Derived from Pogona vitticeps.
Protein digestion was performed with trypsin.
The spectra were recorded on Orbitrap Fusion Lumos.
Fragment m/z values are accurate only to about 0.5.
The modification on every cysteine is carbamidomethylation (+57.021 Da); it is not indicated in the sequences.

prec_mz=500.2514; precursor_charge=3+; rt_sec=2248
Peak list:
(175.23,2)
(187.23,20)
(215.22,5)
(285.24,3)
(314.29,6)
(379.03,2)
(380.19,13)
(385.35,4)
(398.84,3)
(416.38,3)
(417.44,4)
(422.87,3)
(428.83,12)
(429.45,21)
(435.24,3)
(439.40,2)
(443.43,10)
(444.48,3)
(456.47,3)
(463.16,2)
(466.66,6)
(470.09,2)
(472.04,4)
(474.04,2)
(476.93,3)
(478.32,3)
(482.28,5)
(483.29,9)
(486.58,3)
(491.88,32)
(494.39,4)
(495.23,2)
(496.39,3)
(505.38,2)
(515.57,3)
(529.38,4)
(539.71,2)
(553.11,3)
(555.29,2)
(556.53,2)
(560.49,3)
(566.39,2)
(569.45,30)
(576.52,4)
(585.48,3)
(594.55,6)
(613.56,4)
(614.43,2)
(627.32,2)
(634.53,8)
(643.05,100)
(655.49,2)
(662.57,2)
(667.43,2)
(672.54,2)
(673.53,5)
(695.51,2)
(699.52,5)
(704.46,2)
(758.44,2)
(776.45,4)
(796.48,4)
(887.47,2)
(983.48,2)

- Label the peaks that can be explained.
  y1 +R	175.23
y5	627.32
y7²⁺ +EE	443.43
y9²⁺ +HD	569.45
y9³⁺	380.19
y10²⁺ +F	643.05
y10³⁺	428.83
y11²⁺ +I	699.52
b2 +TI	215.22
a2	187.23
b8-H2O²⁺ or y8-H2O²⁺	491.88

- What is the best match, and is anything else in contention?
  #1 TIFHDEEQRAPR: 99%

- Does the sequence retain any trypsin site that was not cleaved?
  Missed after R9; count 1.